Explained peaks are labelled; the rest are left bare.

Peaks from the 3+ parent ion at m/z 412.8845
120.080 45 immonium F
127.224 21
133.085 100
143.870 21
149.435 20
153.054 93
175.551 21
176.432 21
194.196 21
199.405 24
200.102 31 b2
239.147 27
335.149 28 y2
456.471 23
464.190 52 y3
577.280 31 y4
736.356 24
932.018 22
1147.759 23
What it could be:
* AQIFSLIEC(+57.02)R | 0.90
Modified residues: carbamidomethylation on C9; Molecular formula: C54H89N15O16S; Calculated monoisotopic mass: 1235.6332 Da; Share of listed intensity explained: 29%; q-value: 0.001; Source protein: Prion-like-(Q/N-rich)-domain-bearing protein (pqn-27, O02238); Species: Caenorhabditis elegans; Precursor neutral mass: 1235.632 Da; Order taken from the database: A1-Q2, I3-L6, C9-R10

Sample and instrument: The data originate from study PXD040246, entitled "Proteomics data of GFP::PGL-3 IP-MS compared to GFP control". Taxonomy: Caenorhabditis elegans. Sample conditions: material: embryos; treatment: heat stress (26 °C); extract: GFP-Trap immunoprecipitation. The sample was digested using trypsin. These are HCD spectra acquired on Orbitrap Exploris 480.